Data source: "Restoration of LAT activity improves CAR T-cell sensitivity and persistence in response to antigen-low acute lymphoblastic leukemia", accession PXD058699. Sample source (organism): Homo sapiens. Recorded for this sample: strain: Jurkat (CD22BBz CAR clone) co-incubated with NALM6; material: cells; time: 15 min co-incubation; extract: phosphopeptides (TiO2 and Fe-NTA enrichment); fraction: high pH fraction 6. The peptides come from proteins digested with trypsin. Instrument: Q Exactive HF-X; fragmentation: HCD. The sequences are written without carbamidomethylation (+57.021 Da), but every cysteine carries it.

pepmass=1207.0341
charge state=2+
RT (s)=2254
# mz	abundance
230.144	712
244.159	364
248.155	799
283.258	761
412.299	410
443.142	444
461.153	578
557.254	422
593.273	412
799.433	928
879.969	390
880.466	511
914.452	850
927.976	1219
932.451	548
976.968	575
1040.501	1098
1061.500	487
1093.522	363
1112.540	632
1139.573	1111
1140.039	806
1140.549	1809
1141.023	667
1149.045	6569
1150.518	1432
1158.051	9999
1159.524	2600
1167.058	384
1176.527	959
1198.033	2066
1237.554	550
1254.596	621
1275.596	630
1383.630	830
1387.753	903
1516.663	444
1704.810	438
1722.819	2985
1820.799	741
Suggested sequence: ESEDK(+4)PEIEDVGS(ph)DEEEEK(+4)K(+4)
Est. probability: 0.99
Alternatives: n/a
Elemental formula: C94H138[2H]12N23O48P
Calculated mass: 2412.0494 Da
Mass error: +1.7 ppm
Bonds covered: 10 of 19
Protein match: Heat shock protein HSP 90-alpha (HSP90AA1, P07900)
Residues whose order the peaks leave open: E1-D4, P6-I8, G12-S13
Explained peaks:
- 1158.051: precursor-H3PO4^2
- 1722.819: y15-H3PO4
- 1198.033: precursor-H2O^2
- 927.976: y16-H3PO4^2
- 1139.573: y10-H3PO4
- 1040.501: y9-H3PO4
- 1176.527: b10
- 799.433: y6
- 914.452: y7
- 1383.630: y12-H3PO4
- 248.155: internal DK(+4)
- 283.258: y2
- 1820.799: y15
- 1275.596: b11
- 1254.596: y11-H3PO4
- 461.153: b4
- 976.968: y16^2
- 1237.554: y10
- 932.451: b8
- 1061.500: b9
- 443.142: b4-H2O
- 1516.663: b14-H3PO4
- 593.273: b5
- 412.299: y3
- 1093.522: y19-H3PO4^2